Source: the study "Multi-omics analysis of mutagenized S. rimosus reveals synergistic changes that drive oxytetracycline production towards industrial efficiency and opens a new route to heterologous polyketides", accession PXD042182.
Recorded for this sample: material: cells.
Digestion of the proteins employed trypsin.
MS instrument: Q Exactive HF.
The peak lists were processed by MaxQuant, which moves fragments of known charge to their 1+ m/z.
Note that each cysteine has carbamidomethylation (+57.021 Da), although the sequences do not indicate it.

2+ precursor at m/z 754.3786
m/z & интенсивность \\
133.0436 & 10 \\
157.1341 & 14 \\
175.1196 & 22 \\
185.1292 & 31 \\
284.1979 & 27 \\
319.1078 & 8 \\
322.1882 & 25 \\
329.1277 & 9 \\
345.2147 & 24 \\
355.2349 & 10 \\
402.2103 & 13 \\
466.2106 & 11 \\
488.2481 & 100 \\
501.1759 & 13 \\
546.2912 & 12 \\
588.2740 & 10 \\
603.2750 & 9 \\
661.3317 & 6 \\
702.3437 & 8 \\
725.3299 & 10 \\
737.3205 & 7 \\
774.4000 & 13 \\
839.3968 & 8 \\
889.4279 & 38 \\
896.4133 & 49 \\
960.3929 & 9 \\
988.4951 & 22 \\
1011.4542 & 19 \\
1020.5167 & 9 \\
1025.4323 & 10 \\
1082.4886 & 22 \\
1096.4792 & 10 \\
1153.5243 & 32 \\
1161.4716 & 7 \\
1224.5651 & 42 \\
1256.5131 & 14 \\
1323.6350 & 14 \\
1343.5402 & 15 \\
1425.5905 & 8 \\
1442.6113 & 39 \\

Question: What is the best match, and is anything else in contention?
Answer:
  ALVAAADGHVDPSER (almost certain, 99%)

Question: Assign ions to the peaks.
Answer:
m/z 157.1341: a2
m/z 175.1196: y1
m/z 185.1292: b2
m/z 284.1979: b3
m/z 355.2349: b4
m/z 488.2481: y4
m/z 603.2750: y5
m/z 702.3437: y6
m/z 839.3968: y7
m/z 1011.4542: y9
m/z 1020.5167: b11
m/z 1082.4886: y10
m/z 1153.5243: y11
m/z 1224.5651: y12
m/z 1323.6350: y13

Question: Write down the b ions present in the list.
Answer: b2, b3, b4 and b11.

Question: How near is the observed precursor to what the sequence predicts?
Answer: Calculated m/z 754.3786 implies an error of 0.0 ppm.